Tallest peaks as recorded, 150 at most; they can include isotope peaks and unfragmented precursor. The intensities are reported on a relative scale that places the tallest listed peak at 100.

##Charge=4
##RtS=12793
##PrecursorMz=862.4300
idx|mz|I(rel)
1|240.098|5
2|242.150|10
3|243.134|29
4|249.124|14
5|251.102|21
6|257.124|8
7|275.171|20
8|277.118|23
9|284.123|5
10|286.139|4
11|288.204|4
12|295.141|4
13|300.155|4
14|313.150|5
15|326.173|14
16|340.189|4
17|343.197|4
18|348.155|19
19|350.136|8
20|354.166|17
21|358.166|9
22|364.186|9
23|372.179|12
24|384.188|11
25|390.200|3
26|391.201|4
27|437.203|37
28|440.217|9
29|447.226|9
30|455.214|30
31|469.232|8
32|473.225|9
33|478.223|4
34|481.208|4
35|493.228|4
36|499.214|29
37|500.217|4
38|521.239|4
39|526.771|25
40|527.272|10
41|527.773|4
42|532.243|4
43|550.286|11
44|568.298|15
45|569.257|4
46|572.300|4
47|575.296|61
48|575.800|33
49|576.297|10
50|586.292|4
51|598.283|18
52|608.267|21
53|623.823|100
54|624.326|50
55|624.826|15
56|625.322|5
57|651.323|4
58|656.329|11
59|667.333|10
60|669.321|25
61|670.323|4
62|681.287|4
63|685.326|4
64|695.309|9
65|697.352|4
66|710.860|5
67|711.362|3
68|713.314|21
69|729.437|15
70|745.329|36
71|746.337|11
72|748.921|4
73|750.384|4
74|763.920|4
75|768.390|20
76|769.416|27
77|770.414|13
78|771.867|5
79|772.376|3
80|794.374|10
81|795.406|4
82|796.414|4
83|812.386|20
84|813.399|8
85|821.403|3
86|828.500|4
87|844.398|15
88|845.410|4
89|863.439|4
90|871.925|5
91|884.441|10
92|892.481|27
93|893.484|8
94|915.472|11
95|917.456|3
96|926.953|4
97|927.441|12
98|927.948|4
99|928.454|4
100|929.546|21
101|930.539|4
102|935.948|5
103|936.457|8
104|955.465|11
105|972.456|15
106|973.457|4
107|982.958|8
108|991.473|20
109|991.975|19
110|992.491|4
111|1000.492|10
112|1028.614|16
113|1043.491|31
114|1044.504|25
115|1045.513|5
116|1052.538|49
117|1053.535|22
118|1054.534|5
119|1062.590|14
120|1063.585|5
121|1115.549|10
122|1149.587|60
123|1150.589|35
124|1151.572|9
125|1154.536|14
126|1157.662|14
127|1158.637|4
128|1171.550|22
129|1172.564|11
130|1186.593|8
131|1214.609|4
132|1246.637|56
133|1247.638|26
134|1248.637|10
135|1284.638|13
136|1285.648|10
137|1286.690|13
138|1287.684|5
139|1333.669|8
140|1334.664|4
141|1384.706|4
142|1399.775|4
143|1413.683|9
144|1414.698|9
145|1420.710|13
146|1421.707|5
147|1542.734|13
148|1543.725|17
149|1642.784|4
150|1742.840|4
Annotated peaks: 288.204 (y2 +LR), 656.329 (y5 +C(cam)HA), 769.416 (y6 +L), 884.441 (y7 +D), 955.465 (y8 +A), 1052.538 (y9 +P), 526.771 (y9++), 1149.587 (y10 +P), 575.296 (y10++), 1246.637 (y11 +P), 623.823 (y11++), 1333.669 (y12 +S), 667.333 (y12++), 1420.710 (y13 +S), 710.860 (y13++), 251.102 (b2 +SY), 364.186 (b3 +I), 493.228 (b4 +E), 713.314 (b6 +GY), 812.386 (b7 +V), 469.232 (y8-H2O++), 532.243 (b5-H2O), 695.309 (b6-H2O), 794.374 (b7-H2O), 284.123 (PAD internal), 286.139 (ADV internal), 295.141 (PSQ-H2O internal), 300.155 (IEG internal), 313.150 (PSQ internal), 348.155 (FEA internal), 350.136 (EGY internal), 384.188 (PSQA internal), 447.226 (YVPS internal), 499.214 (PSQAD internal), 598.283 (PSQADV internal), 500.217 (PSQAD internal isotope), 527.272 (y9++ isotope), 527.773 (y9++ 2nd isotope), 575.800 (y10++ isotope), 576.297 (y10++ 2nd isotope), 624.326 (y11++ isotope), 624.826 (y11++ 2nd isotope), 625.322 (y11++ 3rd isotope), 711.362 (y13++ isotope), 770.414 (y6 isotope), 1053.535 (y9 isotope), 1054.534 (y9 2nd isotope), 1150.589 (y10 isotope), 1247.638 (y11 isotope), 1248.637 (y11 2nd isotope), 1334.664 (y12 isotope), 1421.707 (y13 isotope)
First choice: SYIEGYVPSQADVAVFEAVSSPPPADLC(cam)HALR as its M+1 isotope (90%)
Modifications: carbamidomethylation on C28 | Monoisotopic mass: 3444.6660 Da | Cleavages seen: 15 of 31 | Source protein: Elongation factor 1-beta (EEF1B2, P24534) | Residues: 23-54 | Organism: Homo sapiens | Neutral mass: 3445.691 Da (M+1 peak) | Stretches of unproven order: S1-Y2, G5-Y6, P8-V19, C28-A30, L31-R32

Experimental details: Source species: Homo sapiens. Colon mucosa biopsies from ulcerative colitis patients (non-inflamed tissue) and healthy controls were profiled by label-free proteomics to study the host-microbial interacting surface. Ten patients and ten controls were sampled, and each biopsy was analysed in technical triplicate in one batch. Sample conditions: material: colon mucosa biopsy (sigmoid); clinical group: healthy control; method: nanoLC C18, Q Exactive Plus, positive DDA, label-free. Digest: trypsin. Peptides were fragmented with HCD.